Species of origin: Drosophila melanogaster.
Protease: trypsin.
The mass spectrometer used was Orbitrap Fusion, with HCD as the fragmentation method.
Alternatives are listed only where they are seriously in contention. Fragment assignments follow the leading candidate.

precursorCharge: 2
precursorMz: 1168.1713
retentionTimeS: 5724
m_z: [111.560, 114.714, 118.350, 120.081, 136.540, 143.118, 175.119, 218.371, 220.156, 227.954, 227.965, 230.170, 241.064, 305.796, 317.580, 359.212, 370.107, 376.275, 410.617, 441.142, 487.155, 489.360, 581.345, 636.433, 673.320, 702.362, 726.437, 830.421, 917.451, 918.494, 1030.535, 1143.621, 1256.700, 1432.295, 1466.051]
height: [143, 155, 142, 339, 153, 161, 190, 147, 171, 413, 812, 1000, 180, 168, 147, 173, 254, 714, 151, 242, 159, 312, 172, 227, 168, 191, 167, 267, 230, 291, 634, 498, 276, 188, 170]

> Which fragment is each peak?
376.275  y1+ +K(tmt)
489.360  y2+ +I
636.433  y3+ +F
359.212  b1+ +(tmt)-E
702.362  b4+ +QQS
830.421  b5+ +Q
917.451  b6+ +S
1030.535  b7+ +L
1143.621  b8+ +L
1256.700  b9+ +L
120.081  imm F
230.170  cleaved tag

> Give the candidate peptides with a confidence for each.
(tmt)-EQQSQSLLLNSLEFIK(tmt) 0.99

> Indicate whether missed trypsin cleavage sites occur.
None present.